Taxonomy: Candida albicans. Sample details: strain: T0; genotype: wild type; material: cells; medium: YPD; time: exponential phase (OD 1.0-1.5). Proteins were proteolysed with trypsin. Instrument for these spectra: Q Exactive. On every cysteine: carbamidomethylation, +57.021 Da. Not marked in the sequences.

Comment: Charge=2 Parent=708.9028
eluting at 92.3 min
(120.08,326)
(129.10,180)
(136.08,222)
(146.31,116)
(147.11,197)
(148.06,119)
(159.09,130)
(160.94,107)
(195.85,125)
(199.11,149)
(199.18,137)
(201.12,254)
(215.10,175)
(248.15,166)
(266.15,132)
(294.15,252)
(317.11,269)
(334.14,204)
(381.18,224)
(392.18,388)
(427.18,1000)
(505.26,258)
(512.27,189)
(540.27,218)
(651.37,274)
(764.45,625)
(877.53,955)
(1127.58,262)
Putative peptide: [Gln->pyro-Glu]-QTVDILIDYIIK
Confidence: 0.90
Lower-ranked matches: none
Mods: cyclisation to pyroglutamate on the N-terminus | Monoisotopic mass: 1415.7912 Da | Error: -0.1 ppm | Intensity explained: 68% | Backbone bonds with an ion: 5 of 11 | Precursor neutral mass: 1415.791 Da
Fragment assignments:
mz,ion
147.11,y1 +K
651.37,y5
764.45,y6 +I
877.53,y7 +L
427.18,b4
540.27,b5 +I
129.10,y1-H2O
294.15,b3-H2O
512.27,a5
201.12,internal TV
215.10,internal VD
392.18,internal IDY
505.26,internal LIDY
136.08,immonium Y